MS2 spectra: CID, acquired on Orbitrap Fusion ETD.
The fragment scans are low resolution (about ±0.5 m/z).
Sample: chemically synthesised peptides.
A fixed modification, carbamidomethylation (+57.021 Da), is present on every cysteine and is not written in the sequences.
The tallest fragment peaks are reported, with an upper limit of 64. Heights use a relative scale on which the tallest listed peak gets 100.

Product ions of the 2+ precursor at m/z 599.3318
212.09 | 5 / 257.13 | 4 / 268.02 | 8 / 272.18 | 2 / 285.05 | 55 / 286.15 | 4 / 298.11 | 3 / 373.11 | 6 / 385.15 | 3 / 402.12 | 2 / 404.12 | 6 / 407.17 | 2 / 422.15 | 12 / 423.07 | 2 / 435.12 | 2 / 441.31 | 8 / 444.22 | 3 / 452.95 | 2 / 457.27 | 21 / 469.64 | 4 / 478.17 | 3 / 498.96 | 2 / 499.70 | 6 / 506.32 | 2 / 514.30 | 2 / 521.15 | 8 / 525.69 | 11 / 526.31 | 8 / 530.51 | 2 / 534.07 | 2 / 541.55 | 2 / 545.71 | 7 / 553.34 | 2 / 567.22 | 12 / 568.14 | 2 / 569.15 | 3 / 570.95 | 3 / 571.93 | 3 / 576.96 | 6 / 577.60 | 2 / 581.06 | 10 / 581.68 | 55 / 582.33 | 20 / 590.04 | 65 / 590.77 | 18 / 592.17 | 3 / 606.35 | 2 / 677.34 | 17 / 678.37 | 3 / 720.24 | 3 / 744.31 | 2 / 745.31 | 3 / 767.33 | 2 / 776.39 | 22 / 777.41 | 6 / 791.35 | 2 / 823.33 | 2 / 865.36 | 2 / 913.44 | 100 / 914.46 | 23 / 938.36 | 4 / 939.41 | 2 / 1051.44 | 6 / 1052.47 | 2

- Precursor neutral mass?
  1196.649 Da; that is (m/z − 1.00728) times 2.

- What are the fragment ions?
  407.17 -> y3 | 478.17 -> y4 | 677.34 -> y6 | 776.39 -> y7 | 913.44 -> y8 | 457.27 -> y8^2 | 525.69 -> y9^2 | 285.05 -> b2 | 422.15 -> b3 | 521.15 -> b4 | 592.17 -> b5 | 720.24 -> b6 | 791.35 -> b7 | 938.36 -> b8 | 1051.44 -> b9 | 404.12 -> b3-H2O | 257.13 -> a2 | 590.04 -> parent-H2O^2 | 423.07 -> b3 M+1 | 678.37 -> y6 M+1 | 777.41 -> y7 M+1 | 914.46 -> y8 M+1 | 939.41 -> b8 M+1 | 1052.47 -> b9 M+1

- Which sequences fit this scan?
  FHHVAQAFLK (99%)

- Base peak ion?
  You are looking at y8 at m/z 913.44, which corresponds to the last 8 residues (HVAQAFLK), charge 1+.

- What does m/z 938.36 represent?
  mz=938.36; ion=b8; description=the first 8 residues (FHHVAQAF), charge 1+

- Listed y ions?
  y3, y4, y6, y7, y8 and y9.